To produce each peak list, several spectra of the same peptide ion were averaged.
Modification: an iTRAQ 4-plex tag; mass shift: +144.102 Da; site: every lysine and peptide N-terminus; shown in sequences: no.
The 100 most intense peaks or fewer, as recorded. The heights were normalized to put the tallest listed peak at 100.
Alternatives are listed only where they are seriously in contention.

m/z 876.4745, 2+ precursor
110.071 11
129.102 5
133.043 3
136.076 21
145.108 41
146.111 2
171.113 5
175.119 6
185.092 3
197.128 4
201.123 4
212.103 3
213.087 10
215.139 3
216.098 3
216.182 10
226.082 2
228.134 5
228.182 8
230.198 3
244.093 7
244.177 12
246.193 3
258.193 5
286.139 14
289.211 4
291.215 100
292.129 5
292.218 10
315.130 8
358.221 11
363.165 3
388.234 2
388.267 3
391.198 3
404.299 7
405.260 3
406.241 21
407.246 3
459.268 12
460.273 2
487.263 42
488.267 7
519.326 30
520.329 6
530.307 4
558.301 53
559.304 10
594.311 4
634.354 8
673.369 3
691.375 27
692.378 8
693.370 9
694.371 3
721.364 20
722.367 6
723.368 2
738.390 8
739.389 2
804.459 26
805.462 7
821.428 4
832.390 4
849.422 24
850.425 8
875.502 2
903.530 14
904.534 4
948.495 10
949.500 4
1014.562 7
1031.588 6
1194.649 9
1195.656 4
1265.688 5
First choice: VNEAYQVLGDIDK (0.99)
Theoretical neutral mass: 1750.9345 Da; Explained intensity: 87%; Bonds covered: 12 of 12; Stretches of unproven order: none
Fragment assignments:
- 136.076: imm. Y
- 145.108: intact tag
- 146.111: intact tag M+1
- 171.113: LG internal
- 216.098: NE-28 internal
- 216.182: a(1)
- 226.082: NE-18 internal
- 228.134: QV internal
- 244.093: NE internal
- 244.177: b(1)
- 286.139: LGD internal
- 291.215: y(1)
- 292.129: YQ internal
- 292.218: y(1) M+1
- 315.130: NEA internal
- 358.221: b(2)
- 363.165: AYQ internal
- 388.234: y(2)-18
- 391.198: YQV internal
- 406.241: y(2)
- 407.246: y(2) M+1
- 459.268: a(3)
- 460.273: a(3) M+1
- 487.263: b(3)
- 488.267: b(3) M+1
- 519.326: y(3)
- 520.329: y(3) M+1
- 530.307: a(4)
- 558.301: b(4)
- 559.304: b(4) M+1
- 634.354: y(4)
- 673.369: y(5)-18
- 691.375: y(5)
- 692.378: y(5) M+1
- 693.370: a(5)
- 694.371: a(5) M+1
- 721.364: b(5)
- 722.367: b(5) M+1
- 723.368: b(5) M+2
- 804.459: y(6)
- 805.462: y(6) M+1
- 821.428: a(6)
- 832.390: b(6)-17
- 849.422: b(6)
- 850.425: b(6) M+1
- 903.530: y(7)
- 904.534: y(7) M+1
- 948.495: b(7)
- 949.500: b(7) M+1
- 1014.562: y(8)-17
- 1031.588: y(8)
- 1194.649: y(9)
- 1195.656: y(9) M+1
- 1265.688: y(10)

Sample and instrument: The analysed material came from Plasmodium falciparum. Fragment ions were generated by HCD.